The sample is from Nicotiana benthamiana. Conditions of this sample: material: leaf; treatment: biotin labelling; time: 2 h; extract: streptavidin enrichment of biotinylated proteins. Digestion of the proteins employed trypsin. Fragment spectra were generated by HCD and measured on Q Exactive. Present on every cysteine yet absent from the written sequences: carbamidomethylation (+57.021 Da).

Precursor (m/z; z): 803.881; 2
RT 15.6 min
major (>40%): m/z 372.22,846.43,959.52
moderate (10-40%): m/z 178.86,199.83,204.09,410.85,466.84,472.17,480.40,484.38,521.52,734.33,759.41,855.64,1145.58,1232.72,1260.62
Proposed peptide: ASSTDDAISASTQPQK (highly likely)
Modifications: none; Monoisotopic mass: 1605.7482 Da; Share of listed intensity explained: 62%; Backbone bonds with an ion: 6 of 15; Termini: one end was not made by the enzyme; Order not fixed by the main ion series: A1-T4, D6-A7, A10-Q13, P14-K16
Peaks accounted for:
372.22,y3
759.41,y7
846.43,y8
959.52,y9
1145.58,y11
1260.62,y12